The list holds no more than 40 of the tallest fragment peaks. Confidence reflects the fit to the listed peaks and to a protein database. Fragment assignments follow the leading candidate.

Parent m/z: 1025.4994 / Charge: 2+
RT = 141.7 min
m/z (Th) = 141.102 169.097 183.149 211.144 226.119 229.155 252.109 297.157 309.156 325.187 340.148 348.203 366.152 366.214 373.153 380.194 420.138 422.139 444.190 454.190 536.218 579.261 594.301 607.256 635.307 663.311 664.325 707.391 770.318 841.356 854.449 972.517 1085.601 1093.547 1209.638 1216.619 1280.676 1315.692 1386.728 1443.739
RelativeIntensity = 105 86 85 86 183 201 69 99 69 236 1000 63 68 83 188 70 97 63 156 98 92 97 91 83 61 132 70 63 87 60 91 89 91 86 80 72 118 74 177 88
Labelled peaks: 229.155 y2 +PL | 366.214 y3 +H | 594.301 y5 +NN | 707.391 y6 +L | 854.449 y7 +F | 1209.638 y10 +VQQ | 1280.676 y11 +A | 1443.739 y12 +Y | 169.097 b2 +AP | 297.157 b3 +Q | 444.190 b4 +M[Oxidation] | 607.256 b5 +Y | 770.318 b6 +Y | 841.356 b7 +A | 211.144 y2-H2O | 348.203 y3-H2O | 1093.547 y9-NH3 | 380.194 b4-CH4SO | 141.102 a2 | 579.261 a5 | 366.152 NNH internal | 373.153 PQM[Oxidation] internal | 536.218 PQM[Oxidation]Y internal
Peptide call: APQM[Oxidation]YYAVQQFLNNHPL, probability 99%
Mods: oxidation on M4; Molecular formula: C94H136N24O26S; Calculated monoisotopic mass: 2048.9778 Da; Precursor mass error: +3.1 ppm; Matched intensity: 46%; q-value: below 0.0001; Organism: Caenorhabditis elegans; Order not fixed by the main ion series: A1-P2, V8-Q10, P16-L17

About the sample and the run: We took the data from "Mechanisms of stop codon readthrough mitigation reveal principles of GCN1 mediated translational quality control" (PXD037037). Organisms in this study: Caenorhabditis elegans and Homo sapiens. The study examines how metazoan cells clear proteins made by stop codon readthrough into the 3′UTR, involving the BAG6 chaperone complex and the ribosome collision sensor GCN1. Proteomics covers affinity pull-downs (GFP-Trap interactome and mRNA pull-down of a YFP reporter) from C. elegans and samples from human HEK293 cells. The digestion used trypsin. Instrument: Q Exactive HF (fragmentation by HCD).